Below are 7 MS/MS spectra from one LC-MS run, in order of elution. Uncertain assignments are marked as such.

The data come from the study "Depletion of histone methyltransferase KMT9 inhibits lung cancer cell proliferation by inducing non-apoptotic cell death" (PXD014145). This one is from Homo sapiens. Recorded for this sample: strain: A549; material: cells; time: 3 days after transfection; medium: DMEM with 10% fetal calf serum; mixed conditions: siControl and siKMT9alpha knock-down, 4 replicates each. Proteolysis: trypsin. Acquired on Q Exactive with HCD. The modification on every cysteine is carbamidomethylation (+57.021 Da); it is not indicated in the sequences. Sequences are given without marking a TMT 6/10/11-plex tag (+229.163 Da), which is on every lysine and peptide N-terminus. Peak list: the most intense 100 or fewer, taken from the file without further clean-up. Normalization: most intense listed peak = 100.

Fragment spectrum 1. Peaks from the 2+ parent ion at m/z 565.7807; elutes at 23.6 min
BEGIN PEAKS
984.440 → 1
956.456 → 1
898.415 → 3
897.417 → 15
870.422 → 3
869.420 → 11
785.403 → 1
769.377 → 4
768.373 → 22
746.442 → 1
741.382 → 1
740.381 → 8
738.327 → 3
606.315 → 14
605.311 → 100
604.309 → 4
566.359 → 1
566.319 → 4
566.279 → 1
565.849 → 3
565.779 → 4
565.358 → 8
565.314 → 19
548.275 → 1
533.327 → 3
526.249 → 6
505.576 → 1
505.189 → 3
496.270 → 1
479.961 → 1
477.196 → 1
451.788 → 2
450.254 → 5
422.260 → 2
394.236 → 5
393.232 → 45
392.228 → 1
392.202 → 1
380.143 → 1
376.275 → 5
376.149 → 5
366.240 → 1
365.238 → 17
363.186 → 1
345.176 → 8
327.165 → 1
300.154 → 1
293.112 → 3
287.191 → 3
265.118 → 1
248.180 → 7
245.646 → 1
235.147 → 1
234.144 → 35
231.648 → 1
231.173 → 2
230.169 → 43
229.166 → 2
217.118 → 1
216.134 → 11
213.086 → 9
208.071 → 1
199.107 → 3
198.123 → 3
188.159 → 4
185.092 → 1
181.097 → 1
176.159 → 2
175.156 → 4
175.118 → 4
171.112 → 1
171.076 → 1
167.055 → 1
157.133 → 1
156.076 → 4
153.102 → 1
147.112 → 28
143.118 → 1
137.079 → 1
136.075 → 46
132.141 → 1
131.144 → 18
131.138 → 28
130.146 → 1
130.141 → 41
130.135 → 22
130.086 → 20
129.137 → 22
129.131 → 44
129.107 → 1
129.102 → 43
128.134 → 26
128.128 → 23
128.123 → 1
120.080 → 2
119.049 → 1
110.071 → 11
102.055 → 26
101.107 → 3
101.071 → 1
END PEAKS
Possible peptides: no peptide assigned
Observed mass: 1129.547 Da

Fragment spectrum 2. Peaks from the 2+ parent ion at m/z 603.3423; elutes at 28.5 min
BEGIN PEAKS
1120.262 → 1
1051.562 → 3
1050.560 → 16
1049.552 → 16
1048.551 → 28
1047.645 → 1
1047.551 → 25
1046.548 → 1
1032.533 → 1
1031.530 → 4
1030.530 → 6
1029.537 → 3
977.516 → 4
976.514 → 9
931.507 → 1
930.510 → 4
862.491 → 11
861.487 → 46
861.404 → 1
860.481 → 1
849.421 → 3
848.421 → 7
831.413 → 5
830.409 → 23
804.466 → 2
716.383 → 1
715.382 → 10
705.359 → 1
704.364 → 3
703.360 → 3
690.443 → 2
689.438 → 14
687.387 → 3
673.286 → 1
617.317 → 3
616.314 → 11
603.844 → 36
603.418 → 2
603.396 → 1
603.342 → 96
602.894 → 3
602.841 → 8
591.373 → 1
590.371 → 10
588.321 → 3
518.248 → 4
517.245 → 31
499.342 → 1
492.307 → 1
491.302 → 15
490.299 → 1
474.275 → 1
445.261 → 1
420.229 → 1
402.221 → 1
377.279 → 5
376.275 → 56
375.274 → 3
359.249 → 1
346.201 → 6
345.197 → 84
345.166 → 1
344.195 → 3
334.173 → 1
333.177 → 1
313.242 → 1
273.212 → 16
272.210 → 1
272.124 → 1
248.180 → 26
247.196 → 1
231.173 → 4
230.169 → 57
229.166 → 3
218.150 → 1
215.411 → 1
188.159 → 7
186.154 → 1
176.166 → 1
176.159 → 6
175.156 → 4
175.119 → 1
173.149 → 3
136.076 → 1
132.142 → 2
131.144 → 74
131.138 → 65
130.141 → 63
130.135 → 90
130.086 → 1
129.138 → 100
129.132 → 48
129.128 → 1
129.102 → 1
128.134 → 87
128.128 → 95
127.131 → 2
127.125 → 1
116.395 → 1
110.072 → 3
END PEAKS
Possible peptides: none found
Observed mass: 1204.670 Da

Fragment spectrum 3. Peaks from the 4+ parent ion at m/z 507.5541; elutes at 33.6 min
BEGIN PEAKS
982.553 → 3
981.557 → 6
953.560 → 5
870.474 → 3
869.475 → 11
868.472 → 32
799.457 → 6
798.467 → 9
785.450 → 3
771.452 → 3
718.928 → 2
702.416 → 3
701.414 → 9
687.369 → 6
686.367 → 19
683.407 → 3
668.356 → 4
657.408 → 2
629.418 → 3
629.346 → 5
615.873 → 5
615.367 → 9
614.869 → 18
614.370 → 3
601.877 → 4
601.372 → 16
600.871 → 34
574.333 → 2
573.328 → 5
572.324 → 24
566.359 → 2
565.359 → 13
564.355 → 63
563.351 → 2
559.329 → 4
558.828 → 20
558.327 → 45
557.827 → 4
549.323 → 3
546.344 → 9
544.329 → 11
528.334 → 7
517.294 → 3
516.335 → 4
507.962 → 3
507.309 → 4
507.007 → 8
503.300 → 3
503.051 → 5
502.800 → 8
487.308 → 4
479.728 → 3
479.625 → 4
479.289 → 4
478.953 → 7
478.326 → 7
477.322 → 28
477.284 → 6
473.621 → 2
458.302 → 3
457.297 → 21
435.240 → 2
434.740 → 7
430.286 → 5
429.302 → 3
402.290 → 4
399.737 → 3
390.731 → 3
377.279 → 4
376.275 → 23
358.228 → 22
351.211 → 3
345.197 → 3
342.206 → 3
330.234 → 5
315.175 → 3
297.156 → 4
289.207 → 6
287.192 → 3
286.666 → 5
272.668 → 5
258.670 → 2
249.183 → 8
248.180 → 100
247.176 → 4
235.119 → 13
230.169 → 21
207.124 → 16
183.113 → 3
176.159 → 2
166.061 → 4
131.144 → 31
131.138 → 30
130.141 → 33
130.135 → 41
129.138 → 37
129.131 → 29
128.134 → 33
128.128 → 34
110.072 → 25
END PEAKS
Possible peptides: no peptide assigned
Observed mass: 2026.187 Da

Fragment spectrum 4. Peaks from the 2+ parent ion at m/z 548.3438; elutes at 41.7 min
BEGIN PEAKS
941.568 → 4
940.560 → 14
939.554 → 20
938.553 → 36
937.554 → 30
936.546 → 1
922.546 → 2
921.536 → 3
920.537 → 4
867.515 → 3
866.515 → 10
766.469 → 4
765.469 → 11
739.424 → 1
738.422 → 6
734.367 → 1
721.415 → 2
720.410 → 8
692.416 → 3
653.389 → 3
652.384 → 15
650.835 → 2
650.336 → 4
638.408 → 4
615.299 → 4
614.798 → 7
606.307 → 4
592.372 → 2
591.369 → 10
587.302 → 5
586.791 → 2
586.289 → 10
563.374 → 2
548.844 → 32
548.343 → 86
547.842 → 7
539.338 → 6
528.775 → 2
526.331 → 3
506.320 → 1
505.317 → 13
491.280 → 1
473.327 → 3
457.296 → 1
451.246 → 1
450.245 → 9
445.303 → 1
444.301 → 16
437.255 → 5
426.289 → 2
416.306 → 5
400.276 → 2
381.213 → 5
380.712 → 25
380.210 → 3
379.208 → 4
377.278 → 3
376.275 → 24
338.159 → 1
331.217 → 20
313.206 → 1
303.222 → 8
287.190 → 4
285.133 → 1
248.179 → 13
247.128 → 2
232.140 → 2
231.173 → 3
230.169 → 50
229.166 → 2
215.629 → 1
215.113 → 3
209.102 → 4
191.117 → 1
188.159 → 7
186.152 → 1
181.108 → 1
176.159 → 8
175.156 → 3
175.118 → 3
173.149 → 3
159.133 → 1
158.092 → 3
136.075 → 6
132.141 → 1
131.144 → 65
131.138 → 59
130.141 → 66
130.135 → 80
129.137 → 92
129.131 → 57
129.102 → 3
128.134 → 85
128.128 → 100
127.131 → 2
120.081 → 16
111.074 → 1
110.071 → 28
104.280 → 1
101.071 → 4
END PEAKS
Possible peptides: no reliable match
Observed mass: 1094.673 Da

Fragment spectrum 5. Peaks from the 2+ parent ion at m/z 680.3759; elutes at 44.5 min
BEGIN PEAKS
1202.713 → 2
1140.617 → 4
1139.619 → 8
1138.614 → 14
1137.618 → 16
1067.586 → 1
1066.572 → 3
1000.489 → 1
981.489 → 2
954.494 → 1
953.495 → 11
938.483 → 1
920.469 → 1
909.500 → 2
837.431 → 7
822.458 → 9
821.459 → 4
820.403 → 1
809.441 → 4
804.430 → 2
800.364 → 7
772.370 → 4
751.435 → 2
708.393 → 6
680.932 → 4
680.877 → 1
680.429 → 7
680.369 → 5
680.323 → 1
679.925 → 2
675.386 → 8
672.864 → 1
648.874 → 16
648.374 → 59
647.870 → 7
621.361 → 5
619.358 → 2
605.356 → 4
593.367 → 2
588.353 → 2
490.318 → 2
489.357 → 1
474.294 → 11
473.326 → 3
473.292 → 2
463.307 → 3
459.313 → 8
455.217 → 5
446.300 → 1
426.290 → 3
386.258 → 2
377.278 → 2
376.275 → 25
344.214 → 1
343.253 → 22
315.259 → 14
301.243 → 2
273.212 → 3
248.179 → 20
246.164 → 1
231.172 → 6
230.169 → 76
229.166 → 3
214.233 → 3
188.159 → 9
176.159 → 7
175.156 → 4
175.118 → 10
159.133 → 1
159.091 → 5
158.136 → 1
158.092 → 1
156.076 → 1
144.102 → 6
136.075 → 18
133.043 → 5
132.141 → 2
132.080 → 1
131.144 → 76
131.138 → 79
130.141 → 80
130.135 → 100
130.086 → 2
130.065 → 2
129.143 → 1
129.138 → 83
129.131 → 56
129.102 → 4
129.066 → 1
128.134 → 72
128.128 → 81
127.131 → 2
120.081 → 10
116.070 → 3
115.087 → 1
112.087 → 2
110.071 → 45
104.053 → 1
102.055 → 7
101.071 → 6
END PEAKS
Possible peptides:
  IMFSEM[+15.9949]K - more likely than not, 75%
Observed mass: 1358.737 Da
Annotated peaks:
376.275  y1
343.253  b1
474.294  b2
621.361  b3
708.393  b4
837.431  b5
459.313  y2-CH4SO
588.353  y3-CH4SO
675.386  y4-CH4SO
822.458  y5-CH4SO
953.495  y6-CH4SO
920.469  b6-CH4SO
315.259  a1
446.300  a2
593.367  a3
809.441  a5
648.374  p-CH4SO^2+
680.369  p^2+
102.055  imm E
104.053  imm M
120.081  imm F
230.169  intact tag
127.131  reporter
128.128  reporter
128.134  reporter
129.131  reporter
129.138  reporter
129.143  reporter
130.135  reporter
130.141  reporter
131.138  reporter
131.144  reporter
132.141  reporter M+1
231.172  intact tag M+1
377.278  y1 M+1
648.874  p-CH4SO^2+ M+1
680.877  p^2+ M+1
954.494  y6-CH4SO M+1

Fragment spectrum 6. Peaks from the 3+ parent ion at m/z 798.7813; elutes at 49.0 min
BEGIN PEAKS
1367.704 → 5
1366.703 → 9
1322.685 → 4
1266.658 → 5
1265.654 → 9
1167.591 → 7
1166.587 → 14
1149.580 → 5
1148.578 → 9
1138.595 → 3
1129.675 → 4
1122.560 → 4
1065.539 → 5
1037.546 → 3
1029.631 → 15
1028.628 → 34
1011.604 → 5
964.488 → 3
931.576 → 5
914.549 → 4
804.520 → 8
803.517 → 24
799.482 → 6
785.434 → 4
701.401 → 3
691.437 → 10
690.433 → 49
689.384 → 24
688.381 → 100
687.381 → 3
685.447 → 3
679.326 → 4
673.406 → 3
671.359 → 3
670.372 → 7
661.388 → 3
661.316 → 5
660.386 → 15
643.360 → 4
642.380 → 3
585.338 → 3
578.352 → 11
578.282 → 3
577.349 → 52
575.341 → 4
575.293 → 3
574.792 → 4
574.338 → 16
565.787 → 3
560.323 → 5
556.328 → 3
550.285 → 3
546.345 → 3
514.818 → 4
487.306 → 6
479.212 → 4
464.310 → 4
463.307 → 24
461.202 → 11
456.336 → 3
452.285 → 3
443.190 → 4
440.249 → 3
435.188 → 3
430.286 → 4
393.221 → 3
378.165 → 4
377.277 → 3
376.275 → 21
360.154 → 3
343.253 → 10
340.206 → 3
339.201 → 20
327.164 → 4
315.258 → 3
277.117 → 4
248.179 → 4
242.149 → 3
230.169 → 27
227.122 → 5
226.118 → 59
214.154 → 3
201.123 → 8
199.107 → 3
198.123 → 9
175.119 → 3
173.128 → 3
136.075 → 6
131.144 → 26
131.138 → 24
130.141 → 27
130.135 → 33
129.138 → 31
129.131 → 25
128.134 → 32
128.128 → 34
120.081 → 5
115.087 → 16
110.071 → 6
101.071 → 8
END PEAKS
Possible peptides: no confident match
Observed mass: 2393.322 Da

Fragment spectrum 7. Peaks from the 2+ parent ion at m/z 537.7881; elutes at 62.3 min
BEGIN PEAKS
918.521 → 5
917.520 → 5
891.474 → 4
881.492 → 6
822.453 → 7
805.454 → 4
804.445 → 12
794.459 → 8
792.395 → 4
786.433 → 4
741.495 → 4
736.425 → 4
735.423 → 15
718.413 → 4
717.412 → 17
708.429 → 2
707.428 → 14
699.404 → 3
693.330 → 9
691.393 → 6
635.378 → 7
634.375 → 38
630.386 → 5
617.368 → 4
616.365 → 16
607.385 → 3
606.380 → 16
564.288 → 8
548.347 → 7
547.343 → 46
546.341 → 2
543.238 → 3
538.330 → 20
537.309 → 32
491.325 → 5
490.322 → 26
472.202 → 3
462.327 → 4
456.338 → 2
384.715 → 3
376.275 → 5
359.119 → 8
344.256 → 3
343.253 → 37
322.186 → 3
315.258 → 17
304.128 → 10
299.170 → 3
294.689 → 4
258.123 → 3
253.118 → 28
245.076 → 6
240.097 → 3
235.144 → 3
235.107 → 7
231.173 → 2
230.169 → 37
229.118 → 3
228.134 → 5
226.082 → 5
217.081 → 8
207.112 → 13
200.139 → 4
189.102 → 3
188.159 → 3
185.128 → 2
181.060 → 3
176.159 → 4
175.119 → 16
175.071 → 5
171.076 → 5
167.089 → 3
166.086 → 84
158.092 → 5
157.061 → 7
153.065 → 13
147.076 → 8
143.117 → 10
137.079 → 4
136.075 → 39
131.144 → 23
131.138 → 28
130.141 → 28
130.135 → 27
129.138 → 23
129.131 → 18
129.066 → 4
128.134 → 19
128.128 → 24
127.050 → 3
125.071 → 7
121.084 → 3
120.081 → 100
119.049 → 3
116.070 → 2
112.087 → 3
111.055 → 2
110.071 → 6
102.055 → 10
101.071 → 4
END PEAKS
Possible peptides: unidentified
Observed mass: 1073.562 Da